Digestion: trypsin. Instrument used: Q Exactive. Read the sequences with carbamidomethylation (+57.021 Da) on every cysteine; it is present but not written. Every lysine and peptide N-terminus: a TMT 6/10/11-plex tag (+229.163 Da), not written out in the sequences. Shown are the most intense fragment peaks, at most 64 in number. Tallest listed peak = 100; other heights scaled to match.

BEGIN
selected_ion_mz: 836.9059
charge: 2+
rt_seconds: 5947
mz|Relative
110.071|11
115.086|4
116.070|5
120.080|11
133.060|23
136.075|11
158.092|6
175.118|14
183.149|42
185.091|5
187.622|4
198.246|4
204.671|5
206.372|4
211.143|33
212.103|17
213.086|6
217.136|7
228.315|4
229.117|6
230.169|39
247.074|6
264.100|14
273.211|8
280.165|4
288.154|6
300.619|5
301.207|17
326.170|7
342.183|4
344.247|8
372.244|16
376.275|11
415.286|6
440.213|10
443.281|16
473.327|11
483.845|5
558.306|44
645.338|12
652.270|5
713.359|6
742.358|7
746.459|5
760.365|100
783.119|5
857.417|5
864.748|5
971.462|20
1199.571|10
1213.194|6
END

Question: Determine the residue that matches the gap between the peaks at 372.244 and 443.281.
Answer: The match is alanine (A): gap 71.037, residue mass 71.037.

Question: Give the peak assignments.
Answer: 133.060 is y1 +N; 264.100 is y2 +M; 301.207 is b1 +A; 372.244 is b2 +A; 443.281 is b3 +A; 558.306 is b4 +D; 645.338 is b5 +S; 760.365 is b6 +D; 857.417 is b7 +P; 971.462 is b8 +N; 1199.571 is b10 +LD; 247.074 is y2-NH3; 742.358 is b6-H2O; 273.211 is a1; 344.247 is a2; 415.286 is a3; 183.149 is internal PL-CO; 185.091 is internal DP-CO; 211.143 is internal PL; 212.103 is internal PN; 213.086 is internal DP; 229.117 is internal LD; 326.170 is internal LDP; 342.183 is internal PLM; 440.213 is internal DPNL; 230.169 is intact tag

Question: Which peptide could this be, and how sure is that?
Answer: {"AAADSDPNLDPLMN": "near certain"}

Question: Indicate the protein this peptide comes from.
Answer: Zinc finger protein-like 1 (ZFPL1, O95159), residues 289 to 302.

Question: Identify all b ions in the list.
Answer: b1, b2, b3, b4, b5, b6, b7, b8 and b10.